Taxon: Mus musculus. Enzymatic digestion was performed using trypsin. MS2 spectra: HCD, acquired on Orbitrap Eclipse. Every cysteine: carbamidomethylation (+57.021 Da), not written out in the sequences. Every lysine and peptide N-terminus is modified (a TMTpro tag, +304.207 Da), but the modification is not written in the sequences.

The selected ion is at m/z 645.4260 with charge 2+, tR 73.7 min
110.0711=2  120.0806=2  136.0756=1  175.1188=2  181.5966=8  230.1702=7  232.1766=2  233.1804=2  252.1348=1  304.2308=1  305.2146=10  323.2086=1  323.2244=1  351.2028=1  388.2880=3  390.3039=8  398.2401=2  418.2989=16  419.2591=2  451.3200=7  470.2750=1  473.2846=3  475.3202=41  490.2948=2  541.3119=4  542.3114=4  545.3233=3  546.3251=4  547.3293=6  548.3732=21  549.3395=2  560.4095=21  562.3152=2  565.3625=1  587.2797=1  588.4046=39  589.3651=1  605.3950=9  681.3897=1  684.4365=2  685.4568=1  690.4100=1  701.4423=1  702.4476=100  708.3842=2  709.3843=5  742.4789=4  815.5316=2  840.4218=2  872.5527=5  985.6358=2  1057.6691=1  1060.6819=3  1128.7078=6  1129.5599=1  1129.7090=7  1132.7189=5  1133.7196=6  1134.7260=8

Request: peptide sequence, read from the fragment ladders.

Precursor: m/z 645.4260; charge: 2+; neutral mass: 1288.837 Da.

y series (read from the C-terminus; start 19.018, water plus a proton):
y1 451.3200: +432.3022 = K(+304.21)
y2 548.3732: +97.0532 = P
y3 605.3950: +57.0218 = G
y4 702.4476: +97.0526 = P
y5 815.5316: +113.0840 = L/I
y6 872.5527: +57.0211 = G
End of the y ladder to MH+: 417.29 = L/I with the terminal +304.21

b ions read from the N-terminal end; the starting point is a proton (1.007):
b1 418.2989: +417.2916 = L/I with the terminal +304.21
b2 475.3202: +57.0213 = G
b3 588.4046: +113.0844 = L/I
b4 685.4568: +97.0522 = P
b5 742.4789: +57.0221 = G
Mass difference, last b ion to MH+ minus H2O: 529.36 = a gap that could be K(+304.21) + P

Sequence matched: LGIPGPK (theoretical mass 1288.836 Da). The masses do not tell L from I, so that choice is not read from the ladders.

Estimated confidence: confident, 99%
Fragment annotation:
252.1348 internal PGP
305.2146 whole tag
390.3039 a_1
418.2989 b_1
451.3200 y_1
475.3202 b_2
548.3732 y_2
560.4095 a_3
588.4046 b_3
605.3950 y_3
684.4365 y_4-H2O
685.4568 b_4
702.4476 y_4
742.4789 b_5
815.5316 y_5
872.5527 y_6